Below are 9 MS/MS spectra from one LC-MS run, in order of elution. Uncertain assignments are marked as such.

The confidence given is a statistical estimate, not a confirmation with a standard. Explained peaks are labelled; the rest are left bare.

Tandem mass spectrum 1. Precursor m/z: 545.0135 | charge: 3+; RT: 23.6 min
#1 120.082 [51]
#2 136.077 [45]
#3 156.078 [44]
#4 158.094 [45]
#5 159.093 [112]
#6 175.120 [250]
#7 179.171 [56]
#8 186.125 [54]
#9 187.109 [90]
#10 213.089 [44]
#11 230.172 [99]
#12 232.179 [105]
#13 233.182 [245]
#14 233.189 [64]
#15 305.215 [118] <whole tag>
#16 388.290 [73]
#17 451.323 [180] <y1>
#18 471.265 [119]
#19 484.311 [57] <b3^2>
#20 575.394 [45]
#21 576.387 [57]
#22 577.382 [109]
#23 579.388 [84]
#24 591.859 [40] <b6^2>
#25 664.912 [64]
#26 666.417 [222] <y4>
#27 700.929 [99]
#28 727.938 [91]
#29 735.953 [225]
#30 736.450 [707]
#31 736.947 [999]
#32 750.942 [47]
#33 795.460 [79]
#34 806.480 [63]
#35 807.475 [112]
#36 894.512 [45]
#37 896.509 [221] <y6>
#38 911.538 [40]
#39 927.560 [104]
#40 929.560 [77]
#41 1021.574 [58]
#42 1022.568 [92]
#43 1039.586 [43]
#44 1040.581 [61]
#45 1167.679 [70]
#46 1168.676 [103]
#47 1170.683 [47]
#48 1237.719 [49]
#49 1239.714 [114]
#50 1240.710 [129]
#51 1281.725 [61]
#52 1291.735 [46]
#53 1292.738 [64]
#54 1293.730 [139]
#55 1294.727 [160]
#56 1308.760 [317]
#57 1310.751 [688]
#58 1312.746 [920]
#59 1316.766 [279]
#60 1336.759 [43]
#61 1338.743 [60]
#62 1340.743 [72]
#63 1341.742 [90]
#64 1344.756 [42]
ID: (tmtpro)-K(tmtpro)ETGSAK(tmtpro)
Probability correct: 80%
Other contenders: none close

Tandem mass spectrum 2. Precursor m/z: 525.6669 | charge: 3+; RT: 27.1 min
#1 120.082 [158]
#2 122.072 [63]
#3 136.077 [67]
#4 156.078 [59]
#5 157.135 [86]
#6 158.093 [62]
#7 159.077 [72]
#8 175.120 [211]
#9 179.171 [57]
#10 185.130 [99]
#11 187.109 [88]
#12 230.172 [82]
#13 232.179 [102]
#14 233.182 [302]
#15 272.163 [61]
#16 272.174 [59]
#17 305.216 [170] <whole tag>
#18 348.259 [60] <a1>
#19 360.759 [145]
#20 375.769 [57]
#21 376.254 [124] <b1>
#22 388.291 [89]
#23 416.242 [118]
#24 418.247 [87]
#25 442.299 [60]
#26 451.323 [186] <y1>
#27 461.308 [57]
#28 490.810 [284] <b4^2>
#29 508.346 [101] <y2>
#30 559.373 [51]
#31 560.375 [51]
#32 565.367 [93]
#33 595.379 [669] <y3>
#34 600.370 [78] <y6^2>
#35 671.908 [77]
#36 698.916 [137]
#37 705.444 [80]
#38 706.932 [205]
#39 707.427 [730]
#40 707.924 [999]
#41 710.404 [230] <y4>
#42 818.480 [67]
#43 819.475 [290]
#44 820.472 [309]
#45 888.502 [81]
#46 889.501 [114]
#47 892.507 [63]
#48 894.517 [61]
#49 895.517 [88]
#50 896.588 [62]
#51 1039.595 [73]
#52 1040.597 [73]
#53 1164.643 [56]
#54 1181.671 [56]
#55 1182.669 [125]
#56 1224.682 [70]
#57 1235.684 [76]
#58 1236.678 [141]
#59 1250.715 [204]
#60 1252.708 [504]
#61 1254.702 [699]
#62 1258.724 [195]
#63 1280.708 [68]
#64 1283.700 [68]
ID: (tmtpro)-AGK(tmtpro)DSGK(tmtpro)
Probability correct: 98%
Other contenders: none close
Monoisotopic mass: 1573.9609 Da | Precursor mass error: +11.4 ppm | Cleavages seen: 5 of 6

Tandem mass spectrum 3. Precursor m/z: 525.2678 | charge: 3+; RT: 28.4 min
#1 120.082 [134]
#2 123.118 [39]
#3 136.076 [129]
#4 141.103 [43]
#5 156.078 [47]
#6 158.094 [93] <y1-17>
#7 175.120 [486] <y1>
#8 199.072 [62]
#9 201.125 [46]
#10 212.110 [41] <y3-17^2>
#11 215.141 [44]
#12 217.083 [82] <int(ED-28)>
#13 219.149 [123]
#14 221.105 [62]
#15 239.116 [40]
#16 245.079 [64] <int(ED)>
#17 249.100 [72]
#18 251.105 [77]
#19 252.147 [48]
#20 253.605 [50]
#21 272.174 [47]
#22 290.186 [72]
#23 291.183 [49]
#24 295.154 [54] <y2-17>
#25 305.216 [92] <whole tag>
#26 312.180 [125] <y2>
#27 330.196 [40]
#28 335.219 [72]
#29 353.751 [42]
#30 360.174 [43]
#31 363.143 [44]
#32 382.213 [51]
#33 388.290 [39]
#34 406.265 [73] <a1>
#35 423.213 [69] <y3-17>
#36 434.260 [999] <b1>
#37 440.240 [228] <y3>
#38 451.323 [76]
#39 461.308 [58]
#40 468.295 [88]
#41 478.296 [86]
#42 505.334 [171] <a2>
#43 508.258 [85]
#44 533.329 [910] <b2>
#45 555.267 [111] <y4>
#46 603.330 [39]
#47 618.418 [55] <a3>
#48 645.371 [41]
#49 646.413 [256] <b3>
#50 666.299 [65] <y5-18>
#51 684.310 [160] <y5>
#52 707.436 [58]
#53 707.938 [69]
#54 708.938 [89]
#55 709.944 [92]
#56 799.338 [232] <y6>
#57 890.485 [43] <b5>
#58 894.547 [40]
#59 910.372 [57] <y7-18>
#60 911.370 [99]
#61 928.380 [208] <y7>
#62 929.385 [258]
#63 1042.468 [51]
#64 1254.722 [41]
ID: (tmtpro)-EVIEDEDQHR
Probability correct: 99%
Other contenders: none close
Monoisotopic mass: 1572.7705 Da | Precursor mass error: +7.1 ppm | Cleavages seen: 9 of 9

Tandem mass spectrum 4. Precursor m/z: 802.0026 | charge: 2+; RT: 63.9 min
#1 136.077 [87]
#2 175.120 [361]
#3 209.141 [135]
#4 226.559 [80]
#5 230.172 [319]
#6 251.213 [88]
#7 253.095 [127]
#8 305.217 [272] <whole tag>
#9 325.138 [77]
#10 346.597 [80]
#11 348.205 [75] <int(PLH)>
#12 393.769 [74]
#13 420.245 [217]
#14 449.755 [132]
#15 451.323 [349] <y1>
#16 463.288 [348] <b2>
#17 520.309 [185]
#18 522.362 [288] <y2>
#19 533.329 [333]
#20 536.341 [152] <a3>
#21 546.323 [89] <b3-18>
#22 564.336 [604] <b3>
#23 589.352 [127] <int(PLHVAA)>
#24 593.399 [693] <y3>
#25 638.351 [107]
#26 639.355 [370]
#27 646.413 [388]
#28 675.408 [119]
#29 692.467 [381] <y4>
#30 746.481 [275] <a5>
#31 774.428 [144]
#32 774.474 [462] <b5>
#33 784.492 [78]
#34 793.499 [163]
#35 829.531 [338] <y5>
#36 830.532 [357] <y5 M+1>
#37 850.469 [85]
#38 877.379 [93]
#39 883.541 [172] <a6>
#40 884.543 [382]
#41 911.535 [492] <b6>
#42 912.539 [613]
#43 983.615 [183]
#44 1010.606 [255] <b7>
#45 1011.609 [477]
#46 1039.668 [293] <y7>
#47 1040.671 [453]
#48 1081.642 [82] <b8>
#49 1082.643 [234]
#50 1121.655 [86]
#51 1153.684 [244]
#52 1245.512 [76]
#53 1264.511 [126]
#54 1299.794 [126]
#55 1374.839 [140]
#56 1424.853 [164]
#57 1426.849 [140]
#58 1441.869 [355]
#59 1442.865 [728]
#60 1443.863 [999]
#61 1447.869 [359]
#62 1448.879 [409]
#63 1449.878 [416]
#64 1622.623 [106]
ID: (tmtpro)-GTTPLHVAAK(tmtpro)
Probability correct: 99%
Other contenders: none close
Monoisotopic mass: 1601.9750 Da | Precursor mass error: +9.7 ppm | Cleavages seen: 7 of 9

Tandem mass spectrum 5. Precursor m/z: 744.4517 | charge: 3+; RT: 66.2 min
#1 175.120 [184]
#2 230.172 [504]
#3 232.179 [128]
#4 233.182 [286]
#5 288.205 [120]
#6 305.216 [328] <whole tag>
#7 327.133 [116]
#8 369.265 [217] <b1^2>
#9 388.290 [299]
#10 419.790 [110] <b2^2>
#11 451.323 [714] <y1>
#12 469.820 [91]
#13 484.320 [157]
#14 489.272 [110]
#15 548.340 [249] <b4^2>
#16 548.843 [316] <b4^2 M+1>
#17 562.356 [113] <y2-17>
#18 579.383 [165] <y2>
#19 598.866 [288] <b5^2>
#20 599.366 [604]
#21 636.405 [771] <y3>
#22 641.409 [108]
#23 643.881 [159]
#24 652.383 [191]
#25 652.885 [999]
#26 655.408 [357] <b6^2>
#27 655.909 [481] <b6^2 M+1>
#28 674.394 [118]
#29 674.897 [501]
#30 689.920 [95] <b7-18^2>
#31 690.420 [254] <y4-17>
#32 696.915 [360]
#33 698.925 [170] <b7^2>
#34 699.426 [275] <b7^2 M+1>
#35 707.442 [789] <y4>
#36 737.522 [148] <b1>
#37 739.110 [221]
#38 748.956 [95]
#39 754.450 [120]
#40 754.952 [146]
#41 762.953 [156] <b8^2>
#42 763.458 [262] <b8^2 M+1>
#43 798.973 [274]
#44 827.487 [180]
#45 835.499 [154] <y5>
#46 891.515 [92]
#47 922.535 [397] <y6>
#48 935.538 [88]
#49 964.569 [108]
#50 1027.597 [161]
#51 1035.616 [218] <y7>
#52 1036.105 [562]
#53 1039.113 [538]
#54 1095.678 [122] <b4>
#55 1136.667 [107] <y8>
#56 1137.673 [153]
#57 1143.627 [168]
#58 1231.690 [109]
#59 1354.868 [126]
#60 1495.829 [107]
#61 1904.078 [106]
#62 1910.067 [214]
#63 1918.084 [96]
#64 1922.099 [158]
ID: (tmtpro)-K(tmtpro)TQETLSQAGQK(tmtpro)
Probability correct: 99%
Other contenders: none close
Monoisotopic mass: 2230.3103 Da | Precursor mass error: +10.3 ppm | Cleavages seen: 10 of 11

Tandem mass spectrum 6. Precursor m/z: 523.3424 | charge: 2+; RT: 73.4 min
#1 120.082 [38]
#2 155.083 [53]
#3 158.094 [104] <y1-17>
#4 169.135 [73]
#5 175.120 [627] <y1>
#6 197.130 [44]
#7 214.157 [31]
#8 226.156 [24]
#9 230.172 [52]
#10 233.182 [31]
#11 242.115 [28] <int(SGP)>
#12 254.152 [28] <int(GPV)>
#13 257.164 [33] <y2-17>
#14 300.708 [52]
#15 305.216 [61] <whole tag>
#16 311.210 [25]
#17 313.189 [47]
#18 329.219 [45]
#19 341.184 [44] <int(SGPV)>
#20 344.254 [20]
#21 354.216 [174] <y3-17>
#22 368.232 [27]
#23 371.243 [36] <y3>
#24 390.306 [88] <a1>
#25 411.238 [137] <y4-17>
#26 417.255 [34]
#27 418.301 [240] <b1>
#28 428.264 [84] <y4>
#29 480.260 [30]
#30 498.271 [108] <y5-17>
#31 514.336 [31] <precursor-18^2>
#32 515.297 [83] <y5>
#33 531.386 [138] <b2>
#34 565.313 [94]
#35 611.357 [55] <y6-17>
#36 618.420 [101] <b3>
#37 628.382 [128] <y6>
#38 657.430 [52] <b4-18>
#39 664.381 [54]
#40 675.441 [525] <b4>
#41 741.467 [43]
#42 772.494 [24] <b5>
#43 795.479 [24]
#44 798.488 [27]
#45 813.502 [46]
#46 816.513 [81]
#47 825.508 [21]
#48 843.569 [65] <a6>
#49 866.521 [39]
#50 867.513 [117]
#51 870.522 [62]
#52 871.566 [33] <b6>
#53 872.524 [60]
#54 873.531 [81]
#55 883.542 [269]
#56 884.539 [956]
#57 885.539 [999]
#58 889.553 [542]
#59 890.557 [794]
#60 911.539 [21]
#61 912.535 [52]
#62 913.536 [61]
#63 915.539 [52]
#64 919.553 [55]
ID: (tmtpro)-LISGPVR
Probability correct: 99%
Other contenders: none close
Monoisotopic mass: 1044.6616 Da | Precursor mass error: +8.2 ppm | Cleavages seen: 6 of 6

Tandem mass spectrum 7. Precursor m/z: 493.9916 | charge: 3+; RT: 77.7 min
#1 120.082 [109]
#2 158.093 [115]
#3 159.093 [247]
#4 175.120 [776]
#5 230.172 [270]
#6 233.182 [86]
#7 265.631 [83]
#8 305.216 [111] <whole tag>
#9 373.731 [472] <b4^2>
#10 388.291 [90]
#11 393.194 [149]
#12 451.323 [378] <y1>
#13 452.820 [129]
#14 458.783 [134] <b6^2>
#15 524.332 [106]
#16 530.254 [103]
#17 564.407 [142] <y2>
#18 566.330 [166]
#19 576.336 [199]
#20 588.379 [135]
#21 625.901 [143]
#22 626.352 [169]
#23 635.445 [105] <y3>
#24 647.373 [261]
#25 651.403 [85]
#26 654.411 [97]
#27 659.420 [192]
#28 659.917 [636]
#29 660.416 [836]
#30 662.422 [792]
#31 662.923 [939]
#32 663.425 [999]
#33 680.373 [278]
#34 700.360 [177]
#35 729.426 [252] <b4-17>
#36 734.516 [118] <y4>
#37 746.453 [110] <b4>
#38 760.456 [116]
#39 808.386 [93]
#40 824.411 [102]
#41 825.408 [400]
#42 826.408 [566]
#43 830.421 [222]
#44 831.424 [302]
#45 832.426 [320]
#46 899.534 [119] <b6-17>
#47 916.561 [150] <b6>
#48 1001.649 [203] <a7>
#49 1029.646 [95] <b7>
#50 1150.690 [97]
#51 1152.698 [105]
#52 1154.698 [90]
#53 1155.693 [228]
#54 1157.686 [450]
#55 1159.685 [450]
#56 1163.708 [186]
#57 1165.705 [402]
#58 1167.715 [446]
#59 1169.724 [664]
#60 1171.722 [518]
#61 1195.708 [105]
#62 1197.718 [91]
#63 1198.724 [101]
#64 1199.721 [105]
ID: (tmtpro)-LRGDVAIK(tmtpro)
Probability correct: 55%
Other contenders: (tmtpro)-RDVAVAIK(tmtpro), probability 5%

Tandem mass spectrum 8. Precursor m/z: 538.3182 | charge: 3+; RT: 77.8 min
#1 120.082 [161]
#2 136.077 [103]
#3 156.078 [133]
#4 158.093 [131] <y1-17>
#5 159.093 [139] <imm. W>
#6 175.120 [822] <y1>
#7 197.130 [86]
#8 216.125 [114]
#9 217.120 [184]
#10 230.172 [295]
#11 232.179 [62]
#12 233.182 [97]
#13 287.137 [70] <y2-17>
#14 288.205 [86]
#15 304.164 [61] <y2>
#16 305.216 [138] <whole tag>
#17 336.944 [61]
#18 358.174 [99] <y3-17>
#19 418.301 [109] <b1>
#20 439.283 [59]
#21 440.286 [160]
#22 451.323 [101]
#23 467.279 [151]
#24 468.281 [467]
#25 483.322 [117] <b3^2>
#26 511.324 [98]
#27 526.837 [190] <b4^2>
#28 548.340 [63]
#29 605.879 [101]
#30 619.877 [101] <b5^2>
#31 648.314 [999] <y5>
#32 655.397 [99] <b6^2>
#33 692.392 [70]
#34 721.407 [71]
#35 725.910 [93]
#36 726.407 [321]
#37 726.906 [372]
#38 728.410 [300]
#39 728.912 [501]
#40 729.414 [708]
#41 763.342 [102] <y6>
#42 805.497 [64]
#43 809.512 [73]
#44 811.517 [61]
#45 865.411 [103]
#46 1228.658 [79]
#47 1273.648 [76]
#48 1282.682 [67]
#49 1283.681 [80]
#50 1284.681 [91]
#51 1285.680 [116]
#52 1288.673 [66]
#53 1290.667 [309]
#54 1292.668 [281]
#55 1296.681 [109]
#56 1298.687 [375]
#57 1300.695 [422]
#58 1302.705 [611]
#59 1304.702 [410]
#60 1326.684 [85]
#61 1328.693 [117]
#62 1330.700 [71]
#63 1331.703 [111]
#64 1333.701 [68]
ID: (tmtpro)-LK(tmtpro)DSWAER
Probability correct: 99%
Other contenders: none close
Monoisotopic mass: 1611.9230 Da | Precursor mass error: +6.1 ppm | Cleavages seen: 7 of 7

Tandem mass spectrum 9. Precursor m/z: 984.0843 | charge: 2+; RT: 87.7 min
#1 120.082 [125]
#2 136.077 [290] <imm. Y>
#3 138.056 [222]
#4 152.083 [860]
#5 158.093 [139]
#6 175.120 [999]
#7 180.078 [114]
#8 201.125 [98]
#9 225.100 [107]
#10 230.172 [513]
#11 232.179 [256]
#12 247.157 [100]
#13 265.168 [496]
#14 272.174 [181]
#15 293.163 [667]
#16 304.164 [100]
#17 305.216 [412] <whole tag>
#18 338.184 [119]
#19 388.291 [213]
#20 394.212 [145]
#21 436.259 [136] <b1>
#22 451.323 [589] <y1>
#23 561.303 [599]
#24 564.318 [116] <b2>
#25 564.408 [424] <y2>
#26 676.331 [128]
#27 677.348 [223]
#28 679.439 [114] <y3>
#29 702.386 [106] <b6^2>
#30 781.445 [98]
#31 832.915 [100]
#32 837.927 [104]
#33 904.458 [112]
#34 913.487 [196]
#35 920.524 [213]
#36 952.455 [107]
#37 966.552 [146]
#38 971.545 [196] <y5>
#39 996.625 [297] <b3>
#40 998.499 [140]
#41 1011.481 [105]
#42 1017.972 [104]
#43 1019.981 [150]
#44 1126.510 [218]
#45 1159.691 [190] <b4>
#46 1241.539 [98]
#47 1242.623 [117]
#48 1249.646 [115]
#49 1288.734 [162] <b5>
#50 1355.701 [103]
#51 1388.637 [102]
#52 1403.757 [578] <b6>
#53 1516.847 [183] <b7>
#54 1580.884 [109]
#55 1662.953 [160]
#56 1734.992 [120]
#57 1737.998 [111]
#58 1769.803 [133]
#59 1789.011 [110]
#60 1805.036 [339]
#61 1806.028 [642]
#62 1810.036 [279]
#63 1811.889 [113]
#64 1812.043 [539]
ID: (tmtpro)-MQK(tmtpro)YEDIK(tmtpro)
Probability correct: 99%
Other contenders: none close
Monoisotopic mass: 1966.1379 Da | Precursor mass error: +8.2 ppm | Cleavages seen: 7 of 7

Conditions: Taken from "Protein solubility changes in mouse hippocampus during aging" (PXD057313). In terms of species, the sample is from Mus musculus. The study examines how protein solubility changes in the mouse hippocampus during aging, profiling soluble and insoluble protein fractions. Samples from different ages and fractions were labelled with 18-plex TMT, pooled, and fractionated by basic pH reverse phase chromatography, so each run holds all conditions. Sample conditions: run type: fraction series; material: hippocampus; fraction: 9. The proteins underwent trypsin digestion. For these measurements the instrument was Orbitrap Exploris 480 and fragmentation was done by HCD.